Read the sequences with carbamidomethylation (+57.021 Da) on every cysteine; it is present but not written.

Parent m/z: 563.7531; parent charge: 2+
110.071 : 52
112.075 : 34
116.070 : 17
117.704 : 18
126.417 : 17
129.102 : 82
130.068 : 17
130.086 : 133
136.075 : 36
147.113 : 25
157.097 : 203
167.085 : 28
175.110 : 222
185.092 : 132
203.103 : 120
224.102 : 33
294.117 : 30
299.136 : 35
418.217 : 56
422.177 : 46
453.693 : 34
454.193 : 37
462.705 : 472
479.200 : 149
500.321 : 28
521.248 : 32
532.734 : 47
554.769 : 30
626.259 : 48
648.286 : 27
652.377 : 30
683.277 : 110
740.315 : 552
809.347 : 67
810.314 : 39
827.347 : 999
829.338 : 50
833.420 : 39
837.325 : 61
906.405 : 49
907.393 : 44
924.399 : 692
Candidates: {"TTPSGGFGSCR": "99%"}
Modified residues: only the fixed ones
Calculated mass: 1125.4873 Da
Error: +3.8 ppm
Intensity explained: 72%
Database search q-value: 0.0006
Precursor neutral mass: 1125.492 Da
Identified fragments:
a_2	175.110
b_2-H2O	185.092
b_2	203.103
int PSGG	299.136
y_3	422.177
y_9-H2O(2+)	453.693
y_9-NH3(2+)	454.193
y_9(2+)	462.705
y_4	479.200
y_7	740.315
y_8-H2O	809.347
y_8-NH3	810.314
y_8	827.347
y_9	924.399

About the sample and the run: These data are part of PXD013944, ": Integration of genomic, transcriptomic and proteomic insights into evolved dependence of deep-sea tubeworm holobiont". Recorded for this sample: organism: Paraescarpia echinospica with endosymbiont; material: trophosome; setting: deep-sea cold seep. Proteolytic enzyme: trypsin. Which instrument? LTQ Orbitrap.